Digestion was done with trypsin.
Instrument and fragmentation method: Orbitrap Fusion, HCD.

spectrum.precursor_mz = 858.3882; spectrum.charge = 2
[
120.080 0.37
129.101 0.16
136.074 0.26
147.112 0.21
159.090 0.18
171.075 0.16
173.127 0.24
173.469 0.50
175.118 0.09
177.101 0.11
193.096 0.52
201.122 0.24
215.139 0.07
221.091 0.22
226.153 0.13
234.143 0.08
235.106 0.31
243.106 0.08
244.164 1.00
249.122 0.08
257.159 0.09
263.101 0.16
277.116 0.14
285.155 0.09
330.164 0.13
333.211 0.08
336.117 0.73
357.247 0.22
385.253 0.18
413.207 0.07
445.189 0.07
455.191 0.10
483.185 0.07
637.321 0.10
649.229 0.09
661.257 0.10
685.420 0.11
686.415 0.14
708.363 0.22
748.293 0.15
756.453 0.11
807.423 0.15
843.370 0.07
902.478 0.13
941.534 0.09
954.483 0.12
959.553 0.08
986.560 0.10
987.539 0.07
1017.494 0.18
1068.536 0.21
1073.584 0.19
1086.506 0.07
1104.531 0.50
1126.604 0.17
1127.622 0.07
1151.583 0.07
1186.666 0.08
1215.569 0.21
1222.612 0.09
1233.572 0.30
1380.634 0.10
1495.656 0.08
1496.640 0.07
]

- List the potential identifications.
  1. GYDFESDTDTEVIPK [0.99]

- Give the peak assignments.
  244.16 [y2]; 336.12 [b3]; 193.10 [a2]; 1104.53 [y10]; 120.08 [imm. F]; 235.11 [int(DF-CO)]; 1233.57 [y11]; 136.07 [imm. Y]; 357.25 [y3]; 221.09 [b2]; 1215.57 [y11-H2O]; 147.11 [y1]; 1017.49 [y9]; 129.10 [y1-H2O]; 263.10 [int(DF)]; 277.12 [int(FE)]; 902.48 [y8]; 226.15 [y2-H2O]; 1380.63 [y12]; 455.19 [a4]; 249.12 [int(FE-CO)]; 1495.66 [y13]; 483.19 [b4]; 445.19 [int(DTEV)]
Looks chimeric with: SLETAM[Oxidation]NFVAQNTFK [z=2] - 201.12 [b2]; 330.16 [b3]; 637.32 [y5]; 708.36 [y6]; 1068.54 [y9]